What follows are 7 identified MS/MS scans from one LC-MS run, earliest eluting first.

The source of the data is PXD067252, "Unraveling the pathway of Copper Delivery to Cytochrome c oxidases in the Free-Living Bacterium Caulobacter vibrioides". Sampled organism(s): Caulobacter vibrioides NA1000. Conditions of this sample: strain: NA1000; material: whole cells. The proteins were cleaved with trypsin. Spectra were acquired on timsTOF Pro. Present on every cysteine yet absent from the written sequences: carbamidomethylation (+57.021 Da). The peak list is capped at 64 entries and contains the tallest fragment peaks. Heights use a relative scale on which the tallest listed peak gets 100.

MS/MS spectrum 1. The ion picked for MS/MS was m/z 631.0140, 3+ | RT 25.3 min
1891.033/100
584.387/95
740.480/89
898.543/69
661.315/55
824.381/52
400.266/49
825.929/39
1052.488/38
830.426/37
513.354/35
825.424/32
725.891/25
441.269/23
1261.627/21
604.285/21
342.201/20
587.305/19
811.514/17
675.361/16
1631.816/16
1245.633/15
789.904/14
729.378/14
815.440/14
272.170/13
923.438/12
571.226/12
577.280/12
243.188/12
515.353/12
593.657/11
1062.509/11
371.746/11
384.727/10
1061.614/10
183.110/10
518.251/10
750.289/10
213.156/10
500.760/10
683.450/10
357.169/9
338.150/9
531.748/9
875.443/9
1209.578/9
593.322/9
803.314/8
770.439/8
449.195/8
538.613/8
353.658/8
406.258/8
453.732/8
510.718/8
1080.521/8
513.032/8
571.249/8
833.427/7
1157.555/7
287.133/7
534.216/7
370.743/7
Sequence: LKAETADTYSAGVAIKPR, confident
Cleavages seen: 13 of 17
Protein: TonB-dependent outer membrane receptor (CCNA_01695, A0A0H3C771)
Stretches of unproven order: E4-D7, P17-R18
Marked peaks:
m/z 272.17: y2
m/z 370.74: y7++
m/z 400.27: y3
m/z 406.26: y8++
m/z 441.27: y9-NH3++
m/z 513.35: y4
m/z 584.39: y5
m/z 593.32: y17+++
m/z 593.66: y17+++ M+1
m/z 683.45: y6
m/z 729.38: b7
m/z 740.48: y7
m/z 789.90: y15++
m/z 811.51: y8
m/z 825.42: y16++
m/z 825.93: y16++ M+1
m/z 830.43: b8
m/z 898.54: y9
m/z 1061.61: y10
m/z 1062.51: b10-H2O
m/z 1080.52: b10
m/z 1631.82: y16-H2O
m/z 1891.03: p

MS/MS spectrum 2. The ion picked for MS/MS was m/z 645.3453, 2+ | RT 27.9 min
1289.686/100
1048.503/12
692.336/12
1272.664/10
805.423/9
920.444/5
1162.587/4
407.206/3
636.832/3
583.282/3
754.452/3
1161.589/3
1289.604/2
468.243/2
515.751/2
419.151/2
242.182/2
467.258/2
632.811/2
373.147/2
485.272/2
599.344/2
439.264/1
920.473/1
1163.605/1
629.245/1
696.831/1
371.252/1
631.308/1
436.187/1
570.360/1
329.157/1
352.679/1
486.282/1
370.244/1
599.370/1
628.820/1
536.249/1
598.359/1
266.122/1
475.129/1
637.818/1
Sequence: KIQDLGVEMTR, confident
Cleavages seen: 7 of 10
Protein: DNA-binding transcriptional regulator NtrC (ntrC, A0A0H3C8A1)
Stretches of unproven order: G6-V7, M9-R11
Marked peaks:
m/z 242.18: b2
m/z 370.24: b3
m/z 407.21: y3
m/z 467.26: b4-H2O
m/z 468.24: b4-NH3
m/z 485.27: b4
m/z 515.75: y9-H2O++
m/z 536.25: y4
m/z 570.36: a5
m/z 598.36: b5
m/z 636.83: p-NH3++
m/z 692.34: y6
m/z 754.45: b7
m/z 805.42: y7
m/z 920.44: y8
m/z 1048.50: y9
m/z 1161.59: y10
m/z 1162.59: y10 M+1
m/z 1289.69: p

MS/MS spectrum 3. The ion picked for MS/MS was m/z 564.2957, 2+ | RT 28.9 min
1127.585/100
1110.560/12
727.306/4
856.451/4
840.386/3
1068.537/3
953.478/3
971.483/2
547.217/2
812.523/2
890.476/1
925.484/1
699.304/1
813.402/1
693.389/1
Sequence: RDYEYLLR, fairly confident
Cleavages seen: 6 of 7
Protein: Ribonuclease E (rne, A0A0H3CAR6)
Stretches of unproven order: E4-Y5
Marked peaks:
m/z 547.22: b4-NH3
m/z 693.39: y5
m/z 699.30: a5
m/z 727.31: b5
m/z 840.39: b6
m/z 856.45: y6
m/z 953.48: b7
m/z 971.48: y7
m/z 1127.59: p

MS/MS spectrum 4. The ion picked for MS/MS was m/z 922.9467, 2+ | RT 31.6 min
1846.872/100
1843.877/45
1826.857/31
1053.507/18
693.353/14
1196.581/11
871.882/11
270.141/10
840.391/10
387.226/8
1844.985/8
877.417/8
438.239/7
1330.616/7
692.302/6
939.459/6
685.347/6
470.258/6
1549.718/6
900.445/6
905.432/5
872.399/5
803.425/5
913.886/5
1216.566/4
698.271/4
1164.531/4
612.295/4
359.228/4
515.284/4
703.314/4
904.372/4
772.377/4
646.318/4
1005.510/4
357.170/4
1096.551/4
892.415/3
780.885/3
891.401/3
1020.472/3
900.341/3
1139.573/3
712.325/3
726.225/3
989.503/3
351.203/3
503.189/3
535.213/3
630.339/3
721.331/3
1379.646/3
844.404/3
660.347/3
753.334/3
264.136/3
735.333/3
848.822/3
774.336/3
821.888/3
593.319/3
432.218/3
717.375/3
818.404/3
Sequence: VSTVQNYNVM[Oxidation]TSNLMK, fairly confident
Cleavages seen: 7 of 15
Protein: Flagellar hook-associated protein FlgL (flgL, A0A0H3C873)
Stretches of unproven order: V1-V4, T11-K16
Marked peaks:
m/z 270.14: b3-H2O
m/z 359.23: a4
m/z 387.23: b4
m/z 515.28: b5
m/z 612.30: b6-NH3
m/z 693.35: y6
m/z 721.33: y12-NH3++
m/z 840.39: y7
m/z 939.46: y8
m/z 989.50: y9-CH4SO
m/z 1005.51: b9
m/z 1053.51: y9
m/z 1216.57: y10
m/z 1330.62: y11
m/z 1549.72: b14-H2O

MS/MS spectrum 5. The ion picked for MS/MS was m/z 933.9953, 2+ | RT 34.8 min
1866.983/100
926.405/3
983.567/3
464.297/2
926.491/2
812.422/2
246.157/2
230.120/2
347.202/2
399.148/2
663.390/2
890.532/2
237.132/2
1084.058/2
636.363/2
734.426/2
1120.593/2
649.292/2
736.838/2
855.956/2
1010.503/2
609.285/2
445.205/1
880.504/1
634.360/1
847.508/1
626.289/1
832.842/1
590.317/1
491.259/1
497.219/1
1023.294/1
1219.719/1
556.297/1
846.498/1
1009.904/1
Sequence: VESFANVHHLVSTVTAR, fairly confident
Cleavages seen: 5 of 16
Protein: Para-aminobenzoate synthetase component I (CCNA_03048, A0A0H3CAL9)
Stretches of unproven order: V1-H8, L10-V11, S12-V14, A16-R17
Marked peaks:
m/z 246.16: y2
m/z 347.20: y3
m/z 445.21: b4-H2O
m/z 634.36: y6
m/z 846.50: y8
m/z 983.57: y9
m/z 1866.98: p

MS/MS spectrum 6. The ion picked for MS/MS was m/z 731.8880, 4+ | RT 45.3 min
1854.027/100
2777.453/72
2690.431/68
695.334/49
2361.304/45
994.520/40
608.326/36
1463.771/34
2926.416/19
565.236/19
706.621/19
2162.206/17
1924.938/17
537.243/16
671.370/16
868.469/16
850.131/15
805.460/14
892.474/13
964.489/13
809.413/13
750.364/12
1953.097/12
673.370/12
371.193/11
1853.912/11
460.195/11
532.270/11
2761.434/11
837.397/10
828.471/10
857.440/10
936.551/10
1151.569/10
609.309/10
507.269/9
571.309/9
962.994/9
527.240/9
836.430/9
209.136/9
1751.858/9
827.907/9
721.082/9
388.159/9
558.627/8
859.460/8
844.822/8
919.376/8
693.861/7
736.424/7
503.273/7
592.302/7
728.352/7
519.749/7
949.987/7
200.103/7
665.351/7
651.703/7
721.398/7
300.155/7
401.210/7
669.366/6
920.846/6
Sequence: FSSGWGAAAHVPTILIENHSLKPHAQR, fairly confident
Cleavages seen: 11 of 26
Protein: Peptidase, M14 family (CCNA_00313, A0A0H3C5L8)
Stretches of unproven order: G4-W5, G6-A8, A9-H10, P12-T13, I14-H19, S20-L21, P23-R27
Marked peaks:
m/z 200.10: GAA internal
m/z 388.16: SGWG internal
m/z 527.24: b11-H2O++
m/z 537.24: a5
m/z 565.24: b5
m/z 608.33: y5
m/z 651.70: y17+++
m/z 721.08: y19+++
m/z 736.42: y6
m/z 828.47: y14++
m/z 868.47: y24+++
m/z 936.55: y8
m/z 1854.03: y16
m/z 1953.10: y17
m/z 2690.43: y25
m/z 2777.45: y26
Further peaks fit a co-eluting peptide: VCHSLHAYFIRPGDVTAPVLYEVER, 4+, precursor 732.87. Ions: y4 532.27, y5 695.33, b16 1853.91, b17 1924.94

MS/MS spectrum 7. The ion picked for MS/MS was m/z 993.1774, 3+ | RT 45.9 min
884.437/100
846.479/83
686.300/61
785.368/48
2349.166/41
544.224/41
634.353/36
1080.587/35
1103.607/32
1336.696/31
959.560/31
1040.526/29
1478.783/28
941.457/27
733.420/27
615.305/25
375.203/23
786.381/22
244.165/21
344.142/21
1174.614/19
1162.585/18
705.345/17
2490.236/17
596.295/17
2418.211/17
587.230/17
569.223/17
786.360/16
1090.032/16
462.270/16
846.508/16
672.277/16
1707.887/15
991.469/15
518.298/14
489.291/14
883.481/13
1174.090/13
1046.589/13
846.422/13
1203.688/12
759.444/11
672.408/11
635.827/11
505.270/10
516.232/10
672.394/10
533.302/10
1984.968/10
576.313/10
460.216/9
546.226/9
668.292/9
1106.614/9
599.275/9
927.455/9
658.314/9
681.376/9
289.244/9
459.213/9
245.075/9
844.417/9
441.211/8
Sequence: DEVAEQLVGVSAASAAASAFGSLSSALLMPK, confident
Cleavages seen: 17 of 30
Protein: Pole-organizing protein popZ (popZ, A0A0H3C7Y4)
Stretches of unproven order: D1-E2, A4-E5, S11-F20, A26-L27, P30-K31
Marked peaks:
m/z 244.17: y2
m/z 245.08: b2
m/z 344.14: b3
m/z 375.20: y3
m/z 516.23: a5
m/z 544.22: b5
m/z 672.28: b6
m/z 672.41: y6
m/z 759.44: y7
m/z 785.37: b7
m/z 846.48: y8
m/z 884.44: b8
m/z 941.46: b9
m/z 959.56: y9
m/z 1040.53: b10
m/z 1046.59: y10
m/z 1103.61: y11
m/z 2490.24: b27